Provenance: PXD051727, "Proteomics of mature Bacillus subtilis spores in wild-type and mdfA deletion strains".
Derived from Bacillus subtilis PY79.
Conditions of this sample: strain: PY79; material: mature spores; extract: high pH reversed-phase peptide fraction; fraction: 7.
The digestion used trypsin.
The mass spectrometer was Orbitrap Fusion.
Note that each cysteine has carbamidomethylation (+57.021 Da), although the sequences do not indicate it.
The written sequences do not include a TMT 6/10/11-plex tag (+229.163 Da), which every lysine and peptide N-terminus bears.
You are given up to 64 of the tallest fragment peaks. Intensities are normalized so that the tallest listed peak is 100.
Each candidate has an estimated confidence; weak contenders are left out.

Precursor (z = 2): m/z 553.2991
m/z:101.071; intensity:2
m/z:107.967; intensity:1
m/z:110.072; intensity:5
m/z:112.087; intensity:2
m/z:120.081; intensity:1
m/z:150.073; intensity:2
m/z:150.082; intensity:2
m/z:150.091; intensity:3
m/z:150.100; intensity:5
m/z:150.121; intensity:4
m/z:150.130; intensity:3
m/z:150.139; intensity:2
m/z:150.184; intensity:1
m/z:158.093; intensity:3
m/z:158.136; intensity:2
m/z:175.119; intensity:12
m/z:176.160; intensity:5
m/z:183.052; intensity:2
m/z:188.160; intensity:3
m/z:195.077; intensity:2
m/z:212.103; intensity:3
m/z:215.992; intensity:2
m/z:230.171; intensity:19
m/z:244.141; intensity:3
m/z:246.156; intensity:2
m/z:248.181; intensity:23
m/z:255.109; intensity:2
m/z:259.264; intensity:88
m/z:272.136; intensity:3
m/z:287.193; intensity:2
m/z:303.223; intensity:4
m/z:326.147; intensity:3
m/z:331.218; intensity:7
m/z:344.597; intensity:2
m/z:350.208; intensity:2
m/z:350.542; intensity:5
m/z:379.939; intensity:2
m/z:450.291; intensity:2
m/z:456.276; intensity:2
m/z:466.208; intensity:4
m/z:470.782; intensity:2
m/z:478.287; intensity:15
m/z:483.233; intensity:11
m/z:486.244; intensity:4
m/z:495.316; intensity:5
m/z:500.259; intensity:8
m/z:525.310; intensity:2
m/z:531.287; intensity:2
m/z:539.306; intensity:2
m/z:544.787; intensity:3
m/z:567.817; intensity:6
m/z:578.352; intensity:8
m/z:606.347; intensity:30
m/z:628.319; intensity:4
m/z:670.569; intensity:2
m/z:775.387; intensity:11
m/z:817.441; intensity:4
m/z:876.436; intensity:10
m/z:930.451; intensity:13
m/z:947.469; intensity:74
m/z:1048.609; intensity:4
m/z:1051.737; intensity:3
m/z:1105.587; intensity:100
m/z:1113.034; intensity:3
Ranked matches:
- TFQPNNR | 99%
Chemical formula: C45[13C]4H77N14[15N]O14 | Theoretical neutral mass: 1104.5879 Da | Precursor mass error: -3.8 ppm | Backbone bonds with an ion: 5 of 6 | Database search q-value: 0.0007 | Protein match: Large ribosomal subunit protein bL34 (rpmH, P05647) | Residues: 4-10 | Measured neutral mass: 1104.584 Da | Order taken from the database: P4-N5
Peak assignments:
m/z:101.071; intensity:2; ann:imm Q
m/z:107.967; intensity:1; ann:unknown
m/z:110.072; intensity:5; ann:unknown
m/z:112.087; intensity:2; ann:imm R-NH3
m/z:120.081; intensity:1; ann:imm F
m/z:150.073; intensity:2; ann:unknown
m/z:150.082; intensity:2; ann:unknown
m/z:150.091; intensity:3; ann:unknown
m/z:150.100; intensity:5; ann:unknown
m/z:150.121; intensity:4; ann:unknown
m/z:150.130; intensity:3; ann:unknown
m/z:150.139; intensity:2; ann:unknown
m/z:150.184; intensity:1; ann:unknown
m/z:158.093; intensity:3; ann:y1-NH3
m/z:158.136; intensity:2; ann:unknown
m/z:175.119; intensity:12; ann:y1
m/z:176.160; intensity:5; ann:unknown
m/z:183.052; intensity:2; ann:unknown
m/z:188.160; intensity:3; ann:unknown
m/z:195.077; intensity:2; ann:unknown
m/z:212.103; intensity:3; ann:unknown
m/z:215.992; intensity:2; ann:unknown
m/z:230.171; intensity:19; ann:cleaved tag
m/z:244.141; intensity:3; ann:unknown
m/z:246.156; intensity:2; ann:unknown
m/z:248.181; intensity:23; ann:unknown
m/z:255.109; intensity:2; ann:unknown
m/z:259.264; intensity:88; ann:unknown
m/z:272.136; intensity:3; ann:y2-NH3
m/z:287.193; intensity:2; ann:unknown
m/z:303.223; intensity:4; ann:a1
m/z:326.147; intensity:3; ann:internal-PNN
m/z:331.218; intensity:7; ann:b1
m/z:344.597; intensity:2; ann:unknown
m/z:350.208; intensity:2; ann:unknown
m/z:350.542; intensity:5; ann:unknown
m/z:379.939; intensity:2; ann:unknown
m/z:450.291; intensity:2; ann:a2
m/z:456.276; intensity:2; ann:unknown
m/z:466.208; intensity:4; ann:unknown
m/z:470.782; intensity:2; ann:unknown
m/z:478.287; intensity:15; ann:b2
m/z:483.233; intensity:11; ann:y4-NH3
m/z:486.244; intensity:4; ann:unknown
m/z:495.316; intensity:5; ann:unknown
m/z:500.259; intensity:8; ann:y4
m/z:525.310; intensity:2; ann:unknown
m/z:531.287; intensity:2; ann:unknown
m/z:539.306; intensity:2; ann:unknown
m/z:544.787; intensity:3; ann:p-NH3++
m/z:567.817; intensity:6; ann:unknown
m/z:578.352; intensity:8; ann:a3
m/z:606.347; intensity:30; ann:b3
m/z:628.319; intensity:4; ann:y5
m/z:670.569; intensity:2; ann:unknown
m/z:775.387; intensity:11; ann:y6
m/z:817.441; intensity:4; ann:b5
m/z:876.436; intensity:10; ann:unknown
m/z:930.451; intensity:13; ann:unknown
m/z:947.469; intensity:74; ann:unknown
m/z:1048.609; intensity:4; ann:unknown
m/z:1051.737; intensity:3; ann:unknown
m/z:1105.587; intensity:100; ann:unknown
m/z:1113.034; intensity:3; ann:unknown